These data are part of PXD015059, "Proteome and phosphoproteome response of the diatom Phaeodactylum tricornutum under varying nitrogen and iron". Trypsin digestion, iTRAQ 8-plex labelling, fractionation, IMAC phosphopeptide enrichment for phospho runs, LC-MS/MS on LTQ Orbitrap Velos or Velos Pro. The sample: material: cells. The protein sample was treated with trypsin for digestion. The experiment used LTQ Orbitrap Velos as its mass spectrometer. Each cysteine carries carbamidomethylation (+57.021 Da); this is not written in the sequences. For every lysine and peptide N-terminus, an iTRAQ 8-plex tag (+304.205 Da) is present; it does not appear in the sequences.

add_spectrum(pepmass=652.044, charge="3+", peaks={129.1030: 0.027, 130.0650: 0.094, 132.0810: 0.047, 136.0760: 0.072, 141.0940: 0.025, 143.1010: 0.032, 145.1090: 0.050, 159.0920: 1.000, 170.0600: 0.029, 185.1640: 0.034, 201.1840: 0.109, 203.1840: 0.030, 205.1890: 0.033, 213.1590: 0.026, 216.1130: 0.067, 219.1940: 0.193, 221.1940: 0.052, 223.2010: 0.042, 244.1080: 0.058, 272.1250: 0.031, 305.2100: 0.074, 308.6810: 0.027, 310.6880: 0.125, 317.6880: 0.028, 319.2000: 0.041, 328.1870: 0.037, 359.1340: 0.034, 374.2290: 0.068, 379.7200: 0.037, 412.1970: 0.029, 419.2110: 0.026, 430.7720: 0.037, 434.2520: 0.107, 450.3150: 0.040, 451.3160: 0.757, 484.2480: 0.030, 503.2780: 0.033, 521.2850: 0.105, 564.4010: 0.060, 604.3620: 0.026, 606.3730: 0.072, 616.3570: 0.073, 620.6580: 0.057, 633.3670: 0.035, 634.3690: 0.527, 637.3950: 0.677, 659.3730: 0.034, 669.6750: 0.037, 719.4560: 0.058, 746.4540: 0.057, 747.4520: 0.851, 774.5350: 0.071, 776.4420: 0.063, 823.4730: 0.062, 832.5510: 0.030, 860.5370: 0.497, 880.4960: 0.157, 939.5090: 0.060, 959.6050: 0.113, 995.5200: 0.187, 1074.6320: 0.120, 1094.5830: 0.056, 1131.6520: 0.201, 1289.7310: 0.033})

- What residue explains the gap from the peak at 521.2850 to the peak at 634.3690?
  The gap amounts to 113.0840; the matching residue is leucine or isoleucine (L/I) at residue mass 113.0841.

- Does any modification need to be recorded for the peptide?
  No modification to report.

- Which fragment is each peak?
  159.0920: immonium W
185.1640: internal-LV-CO
213.1590: internal-LV
216.1130: internal-GW-CO
244.1080: internal-GW
272.1250: internal-VDG
305.2100: cleaved tag
310.6880: y_2-NH3²⁺
319.2000: y_2²⁺
328.1870: internal-LVD
359.1340: internal-DGW
434.2520: b_1
451.3160: y_1
503.2780: b_2-H2O
521.2850: b_2
606.3730: a_3
616.3570: b_3-H2O
634.3690: b_3
637.3950: y_2
719.4560: a_4
747.4520: b_4
823.4730: y_3
860.5370: b_5
880.4960: y_4
959.6050: b_6
995.5200: y_5
1074.6320: b_7
1094.5830: y_6
1131.6520: b_8

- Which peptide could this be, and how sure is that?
  ESLLLVDGWWK
Confidence in the match: near certain, 99%